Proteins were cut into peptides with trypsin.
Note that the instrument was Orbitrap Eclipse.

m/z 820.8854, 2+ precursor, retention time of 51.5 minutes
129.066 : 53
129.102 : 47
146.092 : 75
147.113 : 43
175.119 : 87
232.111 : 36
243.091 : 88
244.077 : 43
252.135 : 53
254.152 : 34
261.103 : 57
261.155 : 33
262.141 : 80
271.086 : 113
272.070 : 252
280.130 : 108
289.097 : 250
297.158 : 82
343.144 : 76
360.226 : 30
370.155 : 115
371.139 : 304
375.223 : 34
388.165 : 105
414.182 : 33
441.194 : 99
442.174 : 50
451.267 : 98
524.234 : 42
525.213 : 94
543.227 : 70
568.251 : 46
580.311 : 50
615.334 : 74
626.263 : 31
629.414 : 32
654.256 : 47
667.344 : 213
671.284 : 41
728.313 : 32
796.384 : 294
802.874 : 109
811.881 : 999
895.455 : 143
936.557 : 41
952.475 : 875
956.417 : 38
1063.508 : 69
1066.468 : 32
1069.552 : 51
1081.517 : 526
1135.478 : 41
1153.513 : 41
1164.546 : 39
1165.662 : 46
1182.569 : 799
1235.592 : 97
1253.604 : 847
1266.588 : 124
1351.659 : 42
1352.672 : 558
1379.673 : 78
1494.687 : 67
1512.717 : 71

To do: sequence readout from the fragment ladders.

The 2+ precursor ion, m/z 820.8854, has neutral mass 1639.756 Da.

We read the y series from the C-terminus, starting from water plus a proton (19.018):
y1 175.119: +156.101 = R
y3 451.267: +276.148 = a gap consistent with L/I + Y
y4 580.311: +129.044 = E
y5 667.344: +87.033 = S
y6 796.384: +129.040 = E
y7 895.455: +99.071 = V
y8 952.475: +57.020 = G
y9 1081.517: +129.042 = E
y10 1182.569: +101.052 = T
y11 1253.604: +71.035 = A
y12 1352.672: +99.068 = V
y13 1512.717: +160.045 = C(+57.02)
Intact peptide (MH+) less the final y ion: 128.05 = Q

In the b series, reading runs from the N-terminus and begins at a proton (1.007):
b2 289.097: +288.090 = a gap consistent with C(+57.02) + Q
b3 388.165: +99.068 = V

Combined: QC[Carbamidomethyl]VATEGVESE<gap 276.148>R. These steps give only the mass of each gap.

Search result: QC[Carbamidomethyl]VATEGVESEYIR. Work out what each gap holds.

276.148 Da is YI, whose residues add up to 276.147.
Calculated mass 1639.751 Da; observed 1639.756 Da.

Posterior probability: 0.99
Peak labels:
| m/z | ion |
|---|---|
| 175.12 | y1 |
| 261.10 | a2 |
| 271.09 | b2-H2O |
| 272.07 | b2-NH3 |
| 289.10 | b2 |
| 370.16 | b3-H2O |
| 371.14 | b3-NH3 |
| 388.17 | b3 |
| 441.19 | b4-H2O |
| 442.17 | b4-NH3 |
| 451.27 | y3 |
| 543.23 | b5-NH3 |
| 580.31 | y4 |
| 667.34 | y5 |
| 671.28 | b6-H2O |
| 796.38 | y6 |
| 811.88 | prec-H2O^2+ |
| 895.46 | y7 |
| 952.48 | y8 |
| 956.42 | b9-H2O |
| 1063.51 | y9-H2O |
| 1081.52 | y9 |
| 1164.55 | y10-H2O |
| 1182.57 | y10 |
| 1235.59 | y11-H2O |
| 1253.60 | y11 |
| 1352.67 | y12 |
| 1494.69 | y13-H2O |
| 1512.72 | y13 |